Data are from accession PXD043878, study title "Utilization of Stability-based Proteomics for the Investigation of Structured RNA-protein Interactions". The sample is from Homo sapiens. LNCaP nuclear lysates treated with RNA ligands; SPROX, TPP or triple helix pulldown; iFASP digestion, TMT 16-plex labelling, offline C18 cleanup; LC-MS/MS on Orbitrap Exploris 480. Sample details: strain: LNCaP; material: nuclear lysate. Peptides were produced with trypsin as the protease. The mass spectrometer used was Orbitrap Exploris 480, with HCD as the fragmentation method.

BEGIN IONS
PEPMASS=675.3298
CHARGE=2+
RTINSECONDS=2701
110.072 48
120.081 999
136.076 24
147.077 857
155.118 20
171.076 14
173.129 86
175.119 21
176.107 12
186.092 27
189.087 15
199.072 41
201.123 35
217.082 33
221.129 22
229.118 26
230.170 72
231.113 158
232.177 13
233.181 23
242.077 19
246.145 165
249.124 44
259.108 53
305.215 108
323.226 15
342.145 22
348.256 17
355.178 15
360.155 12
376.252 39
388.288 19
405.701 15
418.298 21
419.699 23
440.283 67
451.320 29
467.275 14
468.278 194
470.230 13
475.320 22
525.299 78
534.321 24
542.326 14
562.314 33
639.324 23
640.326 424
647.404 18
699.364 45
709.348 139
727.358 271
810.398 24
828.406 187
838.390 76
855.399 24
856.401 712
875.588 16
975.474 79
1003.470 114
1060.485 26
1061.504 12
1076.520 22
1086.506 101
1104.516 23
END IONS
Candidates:
  [+304.2071]-YGDSEFTVQ (99%)
Modified residues: a TMTpro tag on the N-terminus
Molecular formula: C54[13C]7H89N11[15N]2O21
Calculated monoisotopic mass: 1348.6472 Da
Precursor error: -1.6 ppm
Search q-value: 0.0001
Species: Homo sapiens
Neutral mass: 1348.645 Da
Fragment assignments: [(120.081, "Imm-F"), (136.076, "Imm-Y"), (147.077, "y(1)"), (173.129, "int TV-CO"), (189.087, "int SE-CO"), (199.072, "int SE-H2O"), (201.123, "int TV"), (217.082, "int SE"), (221.129, "int FT-CO"), (229.118, "y(2)-NH3"), (231.113, "int FT-H2O"), (246.145, "y(2)"), (249.124, "int FT"), (305.215, "whole tag"), (440.283, "a(1)"), (468.278, "b(1)"), (525.299, "b(2)"), (640.326, "b(3)"), (699.364, "a(4)"), (709.348, "b(4)-H2O"), (727.358, "b(4)"), (828.406, "a(5)"), (838.390, "b(5)-H2O"), (856.401, "b(5)"), (975.474, "a(6)"), (1003.470, "b(6)"), (1076.520, "a(7)"), (1086.506, "b(7)-H2O"), (1104.516, "b(7)")]